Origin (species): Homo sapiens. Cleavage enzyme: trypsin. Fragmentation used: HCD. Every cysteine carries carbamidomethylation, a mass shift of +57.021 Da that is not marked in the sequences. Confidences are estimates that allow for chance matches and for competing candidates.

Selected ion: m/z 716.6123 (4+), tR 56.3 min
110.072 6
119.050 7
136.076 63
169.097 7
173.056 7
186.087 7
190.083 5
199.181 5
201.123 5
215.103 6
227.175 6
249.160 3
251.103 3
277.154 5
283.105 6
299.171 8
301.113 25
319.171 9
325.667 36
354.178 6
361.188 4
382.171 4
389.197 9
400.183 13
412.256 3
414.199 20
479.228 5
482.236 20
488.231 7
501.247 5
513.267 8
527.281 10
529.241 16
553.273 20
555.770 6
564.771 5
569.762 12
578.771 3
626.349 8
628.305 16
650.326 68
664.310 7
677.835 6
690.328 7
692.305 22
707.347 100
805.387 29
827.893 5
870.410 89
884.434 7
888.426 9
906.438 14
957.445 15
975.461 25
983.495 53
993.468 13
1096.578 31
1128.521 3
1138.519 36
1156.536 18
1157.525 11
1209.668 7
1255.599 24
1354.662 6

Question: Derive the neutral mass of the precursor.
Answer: From (m/z − 1.00728) × 4 we get 2862.420 Da.

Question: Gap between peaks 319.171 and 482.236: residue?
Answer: Spacing 163.065 -> tyrosine (Y), residue mass 163.063.

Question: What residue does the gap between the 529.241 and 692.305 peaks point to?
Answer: gap=163.064; residue=tyrosine (Y); residue mass=163.063

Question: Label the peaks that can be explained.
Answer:
319.171  y3
482.236  y4
553.273  y5
650.326  y6
325.667  y6 2+
707.347  y7
354.178  y7 2+
870.410  y8
983.495  y9
1096.578  y10
1209.668  y11
529.241  b4
692.305  b5
805.387  b6
906.438  b7
993.468  b8
1156.536  b9
578.771  b9 2+
1255.599  b10
628.305  b10 2+
1354.662  b11
677.835  b11 2+
827.893  b14 2+
884.434  b15 2+
888.426  b7-H2O
975.461  b8-H2O
488.231  b8-H2O 2+
1138.519  b9-H2O
569.762  b9-H2O 2+
201.123  a2
501.247  a4
664.310  a5
169.097  internal PA
173.056  internal DG
186.087  internal GQ
199.181  internal II-CO
215.103  internal VD
227.175  internal II
249.160  internal LY-CO
251.103  internal SY
277.154  internal LY
299.171  internal GQI
301.113  internal DGQ
400.183  internal VDGQ
412.256  internal GQII
414.199  internal DGQI
110.072  Imm-H
136.076  Imm-Y

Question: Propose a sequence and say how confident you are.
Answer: DLYHYITSYVVDGQIIIYGPAYSGR
Match probability: 99%
Alternatives: none found